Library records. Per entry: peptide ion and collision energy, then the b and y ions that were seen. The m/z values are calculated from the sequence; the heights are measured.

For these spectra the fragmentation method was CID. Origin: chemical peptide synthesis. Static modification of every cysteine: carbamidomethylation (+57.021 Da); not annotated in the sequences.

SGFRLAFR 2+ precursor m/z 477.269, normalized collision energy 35
145.061 1 b2
175.119 50 y1
224.619 1 b4^2
281.161 1 b5^2
292.129 5 b3
316.679 1 b6^2
322.187 24 y2
331.708 8 y5^2
390.214 1 b7^2
393.224 46 y3
405.243 10 y6^2
433.753 7 y7^2
448.230 37 b4
506.309 88 y4
561.314 10 b5
632.352 60 b6
662.410 1 y5
779.420 100 b7
809.478 1 y6
866.500 1 y7

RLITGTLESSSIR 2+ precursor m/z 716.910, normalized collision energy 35
270.192 5 b2
288.203 8 y2
375.235 7 y3
378.242 1 b7^2
383.277 9 b3
396.217 1 y7^2
442.764 9 b8^2
462.267 31 y4
475.251 3 y9^2
484.324 28 b4
486.280 21 b9^2
541.346 9 b5
549.299 94 y5
573.312 11 b11^2
582.317 7 y11^2
638.859 8 y12^2
642.393 33 b6
678.342 12 y6
755.477 20 b7
791.426 4 y7
884.520 100 b8
892.473 7 y8
949.495 19 y9
971.552 99 b9
1050.543 22 y10
1058.584 14 b10
1145.616 25 b11
1163.627 26 y11
1258.700 35 b12
1276.711 34 y12

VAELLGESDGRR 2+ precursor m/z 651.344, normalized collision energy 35
300.155 23 b3
331.220 2 y2
360.175 1 y6^2
388.242 90 y3
413.239 27 b4
445.228 12 y8^2
501.770 100 y9^2
503.268 7 y4
526.324 17 b5
564.288 2 b11^2
566.291 24 y10^2
583.345 7 b6
590.300 7 y5
601.810 13 y11^2
712.388 17 b7
719.343 2 y6
776.365 8 y7
799.420 2 b8
889.449 2 y8
914.447 22 b9
971.468 1 b10
1002.533 4 y9
1127.569 28 b11
1131.575 1 y10

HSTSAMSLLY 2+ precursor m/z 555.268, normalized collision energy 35
182.081 9 y1
225.098 1 b2
295.165 12 y2
308.131 1 b6^2
326.146 1 b3
351.647 1 b7^2
408.189 26 b8^2
408.249 26 y3
413.178 1 b4
464.731 100 b9^2
484.215 1 b5
495.281 7 y4
615.255 7 b6
626.322 1 y5
697.359 1 y6
702.288 3 b7
784.391 1 y7
815.372 30 b8
885.439 1 y8
928.456 21 b9
972.471 1 y9

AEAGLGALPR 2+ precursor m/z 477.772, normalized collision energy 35
175.119 2 y1
201.087 22 b2
257.161 1 y5^2
272.124 49 b3
272.172 49 y2
313.703 3 y6^2
329.146 5 b4
342.214 1 y7^2
377.732 13 y8^2
385.256 28 y3
442.230 56 b5
442.253 56 y9^2
456.293 18 y4
499.251 9 b6
513.314 100 y5
570.288 15 b7
626.398 10 y6
683.372 52 b8
683.420 52 y7
754.457 45 y8
780.425 1 b9

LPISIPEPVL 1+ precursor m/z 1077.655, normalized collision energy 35
324.228 2 b3
328.223 21 y3
411.260 5 b4
457.266 1 y4
524.344 16 b5
554.318 100 y5
621.397 1 b6
667.403 5 y6
750.440 17 b7
754.435 4 y7
847.492 1 b8
867.519 1 y8
946.561 20 b9
964.571 2 y9

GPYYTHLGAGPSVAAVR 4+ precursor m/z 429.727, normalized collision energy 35
137.597 1 y2^2
155.081 1 b2
173.116 3 y3^2
175.119 3 y1
208.634 39 y4^2
258.169 10 y5^2
274.187 26 y2
318.145 2 b3
345.224 62 y3
360.161 1 b6^2
378.722 2 y8^2
378.884 2 y12^3
412.567 26 y13^3
414.240 3 y9^2
416.262 100 y4
442.751 1 y10^2
466.921 1 y14^3
499.293 2 y11^2
509.243 11 b10^2
515.330 11 y5
521.276 3 y15^3
553.626 1 y16^3
557.769 1 b11^2
567.823 1 y12^2
582.256 1 b5
601.285 57 b12^2
602.362 16 y6
618.346 1 y13^2
650.820 78 b13^2
686.338 11 b14^2
699.415 1 y7
699.878 1 y14^2
719.315 1 b6
721.857 1 b15^2
756.436 1 y8
771.391 1 b16^2
781.410 1 y15^2
832.399 1 b7
960.457 1 b9
1017.479 1 b10
1201.564 1 b12

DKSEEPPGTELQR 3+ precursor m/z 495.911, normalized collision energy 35
152.092 1 y2^2
166.084 1 b3^2
175.119 3 y1
208.634 1 y3^2
230.606 1 b4^2
244.129 7 b2
273.156 1 y4^2
295.127 2 b5^2
303.178 7 y2
323.680 5 y5^2
331.161 1 b3
352.190 1 y6^2
392.180 33 b7^2
400.717 10 y7^2
416.262 16 y3
420.690 7 b8^2
460.204 11 b4
513.764 3 y9^2
535.735 25 b10^2
545.304 13 y4
578.286 4 y10^2
589.246 100 b5
592.278 9 b11^2
621.802 14 y11^2
646.352 5 y5
656.307 12 b12^2
686.299 21 b6
703.373 9 y6
783.352 16 b7
800.426 9 y7
840.373 3 b8
897.479 1 y8
941.421 1 b9
1026.521 1 y9
1070.464 1 b10
1183.548 1 b11
1311.606 1 b12